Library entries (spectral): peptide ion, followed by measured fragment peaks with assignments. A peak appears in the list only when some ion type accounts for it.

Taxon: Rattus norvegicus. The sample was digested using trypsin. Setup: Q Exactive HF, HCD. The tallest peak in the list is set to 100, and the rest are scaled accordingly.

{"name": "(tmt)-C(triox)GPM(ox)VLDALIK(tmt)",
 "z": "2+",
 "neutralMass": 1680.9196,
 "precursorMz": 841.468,
 "peak_list": {"230.171": [62, "tag ion"], "376.276": [100, "y1"], "381.164": [66, "b1"], "438.187": [28, "b2"], "489.363": [31, "y2"], "535.240": [7, "b3"], "602.447": [11, "y3"], "618.279": [10, "b4-CH4SO"], "673.480": [25, "y4"], "682.271": [17, "b4"], "717.341": [8, "b5-CH4SO"], "753.347": [19, "a5"], "781.344": [21, "b5"], "788.511": [37, "y5"], "901.594": [44, "y6"], "1237.779": [22, "y10-CH4SO"], "1301.771": [17, "y10"]}}
Chance of being right: 90%

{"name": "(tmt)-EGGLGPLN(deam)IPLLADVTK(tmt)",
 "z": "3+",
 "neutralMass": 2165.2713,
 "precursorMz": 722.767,
 "peak_list": {"183.150": [30, "PL-CO internal"], "211.144": [41, "PL internal"], "230.170": [17, "tag ion"], "324.229": [20, "IPL internal"], "326.172": [23, "PLN(deam) internal"], "376.276": [55, "y1"], "383.192": [22, "GPLN(deam) internal"], "395.266": [6, "PLLA internal"], "477.325": [78, "y2"], "510.293": [19, "PLLAD internal"], "543.343": [12, "y8^2"], "576.395": [28, "y3"], "586.336": [30, "b4"], "643.361": [39, "b5"], "691.421": [46, "y4"], "762.456": [51, "y5"], "853.496": [7, "b7"], "875.540": [17, "y6"], "968.527": [100, "b8"], "1081.612": [66, "b9"], "1085.683": [34, "y8"]}}
Chance of being right: 99%

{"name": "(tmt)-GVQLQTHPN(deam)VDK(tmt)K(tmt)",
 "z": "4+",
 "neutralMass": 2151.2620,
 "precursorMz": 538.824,
 "peak_list": {"101.071": [10, "Q immonium"], "110.072": [77, "H immonium"], "230.171": [56, "tag ion"], "367.272": [14, "y2^2"], "376.276": [27, "y1"], "386.259": [6, "b2"], "474.320": [25, "y4^2"], "514.321": [18, "b3"], "531.833": [11, "y5^2"], "534.569": [8, "parent-NH3^4"], "534.822": [6, "parent-NH3^4 isotope"], "580.359": [100, "y6^2"], "627.409": [13, "b4"], "699.419": [7, "y8^2"], "755.465": [13, "b5"], "838.497": [8, "b6-H2O"], "856.511": [19, "b6"]}}
Chance of being right: 98%